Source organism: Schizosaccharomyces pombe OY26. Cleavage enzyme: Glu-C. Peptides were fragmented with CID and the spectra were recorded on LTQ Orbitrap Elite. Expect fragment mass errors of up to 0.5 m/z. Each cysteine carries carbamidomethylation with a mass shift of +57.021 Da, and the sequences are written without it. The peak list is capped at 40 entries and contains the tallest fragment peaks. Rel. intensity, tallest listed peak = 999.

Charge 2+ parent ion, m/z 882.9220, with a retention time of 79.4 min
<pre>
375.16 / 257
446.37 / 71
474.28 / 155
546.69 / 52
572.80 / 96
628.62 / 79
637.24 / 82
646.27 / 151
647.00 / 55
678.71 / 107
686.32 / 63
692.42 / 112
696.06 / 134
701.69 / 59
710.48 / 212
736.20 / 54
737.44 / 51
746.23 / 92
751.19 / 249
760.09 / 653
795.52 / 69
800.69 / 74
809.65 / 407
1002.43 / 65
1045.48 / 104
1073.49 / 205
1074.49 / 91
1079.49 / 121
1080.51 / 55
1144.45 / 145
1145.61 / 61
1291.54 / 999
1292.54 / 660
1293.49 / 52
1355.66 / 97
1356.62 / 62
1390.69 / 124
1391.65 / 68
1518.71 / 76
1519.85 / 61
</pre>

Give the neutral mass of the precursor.
1763.829 Da, the result of (m/z minus 1.00728) times 2.

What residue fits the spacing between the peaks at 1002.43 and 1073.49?
Between the peaks lies a gap of 71.06, matching alanine (A), for which the residue mass is 71.04.

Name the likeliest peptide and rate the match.
FVQVPDCRAPNAYVE - 99%

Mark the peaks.
y6 at 692.42 | y9 at 1079.49 | y11 at 1291.54 | y11++ at 646.27 | y12 at 1390.69 | y12++ at 696.06 | b3 at 375.16 | b4 at 474.28 | b6 at 686.32 | b8 at 1002.43 | b9 at 1073.49 | b12 at 1355.66 | y11-H2O++ at 637.24 | a4 at 446.37 | a9 at 1045.48 | y13++ or b13++ at 760.09 | y14++ or b14++ at 809.65 | b9 isotope at 1074.49 | y9 isotope at 1080.51 | y11 isotope at 1292.54 | b12 isotope at 1356.62 | y12 isotope at 1391.65

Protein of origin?
Putative uncharacterized oxidoreductase C1773.04 (SPBC1773.04, O94563), residues 55 to 69.

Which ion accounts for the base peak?
m/z 1291.54 corresponds to y11, i.e. the last 11 residues (PDCRAPNAYVE), charge 1+.